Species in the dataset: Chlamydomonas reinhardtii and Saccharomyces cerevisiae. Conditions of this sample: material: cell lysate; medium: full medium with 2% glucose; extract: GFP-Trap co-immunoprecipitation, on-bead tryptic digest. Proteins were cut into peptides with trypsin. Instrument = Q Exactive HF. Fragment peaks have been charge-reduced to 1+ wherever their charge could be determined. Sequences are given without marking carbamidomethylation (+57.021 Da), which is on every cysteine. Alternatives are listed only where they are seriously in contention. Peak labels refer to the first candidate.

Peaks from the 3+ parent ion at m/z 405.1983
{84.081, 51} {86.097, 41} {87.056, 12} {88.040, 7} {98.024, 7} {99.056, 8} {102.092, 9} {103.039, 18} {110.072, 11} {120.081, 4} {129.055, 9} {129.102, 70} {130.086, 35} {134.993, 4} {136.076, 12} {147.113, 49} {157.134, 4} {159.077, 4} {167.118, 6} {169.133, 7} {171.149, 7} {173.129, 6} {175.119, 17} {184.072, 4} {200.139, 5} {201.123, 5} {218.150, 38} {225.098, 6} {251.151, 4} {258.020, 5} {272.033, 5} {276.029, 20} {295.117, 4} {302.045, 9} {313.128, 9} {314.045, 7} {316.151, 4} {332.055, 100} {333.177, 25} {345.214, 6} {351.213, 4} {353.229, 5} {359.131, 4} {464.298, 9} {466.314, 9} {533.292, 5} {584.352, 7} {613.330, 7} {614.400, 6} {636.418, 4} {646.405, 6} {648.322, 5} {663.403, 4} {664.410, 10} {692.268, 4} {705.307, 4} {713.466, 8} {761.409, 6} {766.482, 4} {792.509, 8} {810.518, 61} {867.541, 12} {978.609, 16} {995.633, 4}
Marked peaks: 147.11: y(1); 218.15: y(2); 333.18: y(3); 533.29: y(5); 648.32: y(6); 761.41: y(7); 129.10: y(1)-H2O; 130.09: y(1)-NH3; 200.14: y(2)-H2O; 201.12: y(2)-NH3; 316.15: y(3)-NH3; 87.06: a(1); 84.08: imm K-NH3; 86.10: imm L/I; 88.04: imm D; 110.07: imm H
First choice: NNSHLDSIDAK, 99%
Mods: none
Mass error: -0.3 ppm
Intensity explained: 43%
Protein: Phenylalanine--tRNA ligase alpha subunit (FRS2, P15625)
Organism: Saccharomyces cerevisiae